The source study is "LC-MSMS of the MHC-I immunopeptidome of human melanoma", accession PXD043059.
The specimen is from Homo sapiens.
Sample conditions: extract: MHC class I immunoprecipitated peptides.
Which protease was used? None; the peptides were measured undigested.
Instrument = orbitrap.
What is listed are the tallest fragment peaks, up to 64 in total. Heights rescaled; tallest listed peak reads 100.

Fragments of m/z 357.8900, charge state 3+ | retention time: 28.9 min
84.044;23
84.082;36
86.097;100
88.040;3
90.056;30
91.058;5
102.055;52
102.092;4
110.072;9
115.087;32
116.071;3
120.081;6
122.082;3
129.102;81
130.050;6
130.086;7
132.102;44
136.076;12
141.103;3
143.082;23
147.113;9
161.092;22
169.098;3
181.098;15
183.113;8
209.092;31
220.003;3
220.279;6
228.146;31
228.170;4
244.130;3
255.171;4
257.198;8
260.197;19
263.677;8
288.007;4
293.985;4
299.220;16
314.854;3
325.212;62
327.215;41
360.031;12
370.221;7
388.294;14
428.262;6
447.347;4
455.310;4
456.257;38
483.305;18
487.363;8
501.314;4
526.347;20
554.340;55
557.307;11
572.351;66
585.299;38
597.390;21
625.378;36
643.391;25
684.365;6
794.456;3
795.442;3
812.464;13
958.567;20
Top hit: RAVEEVKKL [almost certain]
Chemical formula: C47H86N14O14
Error: +3.1 ppm
Bonds covered: 7 of 8
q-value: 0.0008
Protein: KH domain-containing RNA-binding protein QKI (QKI, Q96PU8)
Protein positions: 170-178
Taxon: Homo sapiens
Order not shown by the fragments: R1-A2
Fragment ions: y1+ (132.102), y2+ (260.197), y3+ (388.294), y4+ (487.363), b2+ (228.146), b3+ (327.215), b4+ (456.257), b5+ (585.299), b6+ (684.365), b7+ (812.464), b7-H2O+ (794.456), b7-NH3+ (795.442), a3+ (299.220), a4+ (428.262), a5+ (557.307), imm. E-H2O (84.044), imm. K-NH3 (84.082), imm. L/I (86.097), imm. E (102.055)